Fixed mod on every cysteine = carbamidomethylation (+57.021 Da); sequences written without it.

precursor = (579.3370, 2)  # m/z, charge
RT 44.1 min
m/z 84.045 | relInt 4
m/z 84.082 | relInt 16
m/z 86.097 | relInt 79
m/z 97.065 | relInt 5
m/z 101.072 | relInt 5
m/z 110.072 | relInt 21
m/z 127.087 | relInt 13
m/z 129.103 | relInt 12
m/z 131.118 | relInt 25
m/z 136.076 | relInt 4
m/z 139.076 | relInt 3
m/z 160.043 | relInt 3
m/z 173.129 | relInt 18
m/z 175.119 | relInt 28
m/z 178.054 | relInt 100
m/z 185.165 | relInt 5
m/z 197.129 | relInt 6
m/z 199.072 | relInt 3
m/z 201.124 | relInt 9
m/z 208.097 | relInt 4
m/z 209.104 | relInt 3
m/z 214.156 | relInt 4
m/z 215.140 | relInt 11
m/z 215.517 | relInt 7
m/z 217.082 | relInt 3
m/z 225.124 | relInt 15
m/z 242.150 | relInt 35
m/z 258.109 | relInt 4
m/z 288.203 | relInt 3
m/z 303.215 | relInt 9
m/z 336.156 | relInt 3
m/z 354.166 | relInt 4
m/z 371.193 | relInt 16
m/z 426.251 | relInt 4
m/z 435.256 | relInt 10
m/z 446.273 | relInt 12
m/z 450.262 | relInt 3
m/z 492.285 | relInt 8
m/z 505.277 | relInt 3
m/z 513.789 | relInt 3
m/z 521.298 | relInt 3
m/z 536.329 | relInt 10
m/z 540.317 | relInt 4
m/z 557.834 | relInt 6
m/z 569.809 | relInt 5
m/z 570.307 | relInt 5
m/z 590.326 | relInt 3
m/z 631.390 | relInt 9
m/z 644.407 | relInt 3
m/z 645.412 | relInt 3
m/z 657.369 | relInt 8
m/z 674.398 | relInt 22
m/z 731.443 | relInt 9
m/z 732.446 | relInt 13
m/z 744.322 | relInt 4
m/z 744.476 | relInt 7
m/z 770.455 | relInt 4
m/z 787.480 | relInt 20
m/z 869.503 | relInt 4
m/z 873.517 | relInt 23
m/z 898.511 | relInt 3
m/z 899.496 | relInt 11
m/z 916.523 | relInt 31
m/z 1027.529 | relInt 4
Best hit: LQEIGK[Carbamyl]SAIR - 0.85
Mods: carbamylation on K6
Elemental formula: C49H88N16O16
Calculated mass: 1156.6564 Da
Precursor error: +2.6 ppm
Explained intensity: 43%
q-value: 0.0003
Protein match: Uncharacterized iron-sulfur protein MMP1067 (MMP1067, Q6LYC4)
Organism: Methanococcus maripaludis
Precursor neutral mass: 1156.659 Da
Order not fixed by the main ion series: L1-Q2, G5-K6, S7-A8
Labelled peaks:
m/z 84.045 | relInt 4 | ann imm E-18
m/z 84.082 | relInt 16 | ann none
m/z 86.097 | relInt 79 | ann imm L/I
m/z 97.065 | relInt 5 | ann none
m/z 101.072 | relInt 5 | ann imm Q
m/z 110.072 | relInt 21 | ann none
m/z 127.087 | relInt 13 | ann none
m/z 129.103 | relInt 12 | ann none
m/z 131.118 | relInt 25 | ann none
m/z 136.076 | relInt 4 | ann none
m/z 139.076 | relInt 3 | ann none
m/z 160.043 | relInt 3 | ann none
m/z 173.129 | relInt 18 | ann none
m/z 175.119 | relInt 28 | ann y(1)
m/z 178.054 | relInt 100 | ann none
m/z 185.165 | relInt 5 | ann none
m/z 197.129 | relInt 6 | ann none
m/z 199.072 | relInt 3 | ann none
m/z 201.124 | relInt 9 | ann none
m/z 208.097 | relInt 4 | ann none
m/z 209.104 | relInt 3 | ann none
m/z 214.156 | relInt 4 | ann a(2)
m/z 215.140 | relInt 11 | ann none
m/z 215.517 | relInt 7 | ann none
m/z 217.082 | relInt 3 | ann none
m/z 225.124 | relInt 15 | ann b(2)-17
m/z 242.150 | relInt 35 | ann b(2)
m/z 258.109 | relInt 4 | ann int. QE
m/z 288.203 | relInt 3 | ann y(2)
m/z 303.215 | relInt 9 | ann none
m/z 336.156 | relInt 3 | ann none
m/z 354.166 | relInt 4 | ann b(3)-17
m/z 371.193 | relInt 16 | ann b(3)
m/z 426.251 | relInt 4 | ann none
m/z 435.256 | relInt 10 | ann none
m/z 446.273 | relInt 12 | ann y(4)
m/z 450.262 | relInt 3 | ann none
m/z 492.285 | relInt 8 | ann b(9)(2+)
m/z 505.277 | relInt 3 | ann none
m/z 513.789 | relInt 3 | ann y(9)-18(2+)
m/z 521.298 | relInt 3 | ann none
m/z 536.329 | relInt 10 | ann none
m/z 540.317 | relInt 4 | ann none
m/z 557.834 | relInt 6 | ann none
m/z 569.809 | relInt 5 | ann none
m/z 570.307 | relInt 5 | ann none
m/z 590.326 | relInt 3 | ann none
m/z 631.390 | relInt 9 | ann none
m/z 644.407 | relInt 3 | ann none
m/z 645.412 | relInt 3 | ann none
m/z 657.369 | relInt 8 | ann y(6)-17
m/z 674.398 | relInt 22 | ann y(6)
m/z 731.443 | relInt 9 | ann none
m/z 732.446 | relInt 13 | ann none
m/z 744.322 | relInt 4 | ann none
m/z 744.476 | relInt 7 | ann none
m/z 770.455 | relInt 4 | ann y(7)-17
m/z 787.480 | relInt 20 | ann y(7)
m/z 869.503 | relInt 4 | ann none
m/z 873.517 | relInt 23 | ann none
m/z 898.511 | relInt 3 | ann y(8)-18
m/z 899.496 | relInt 11 | ann y(8)-17
m/z 916.523 | relInt 31 | ann y(8)
m/z 1027.529 | relInt 4 | ann none

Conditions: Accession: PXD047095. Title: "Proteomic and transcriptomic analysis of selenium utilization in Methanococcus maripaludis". The sample originates from Methanococcus maripaludis. The study asks which genes and proteins of the methanogenic archaeon Methanococcus maripaludis respond to selenium supply. Five replicate cultures grown with selenite (culture 0) were serially passaged eight times in selenium-free medium (cultures 1 to 8), and the proteome and transcriptome of selenium-adequate and selenium-depleted cells were compared. Selenium sources and putative transporter mutants were further tested with a reporter strain. Conditions of this sample: strain: JJ (DSM 2067); genome: CP026606; material: cells; medium: McSe medium. Proteins were subjected to digestion with trypsin. Data were collected with HCD fragmentation on Q Exactive.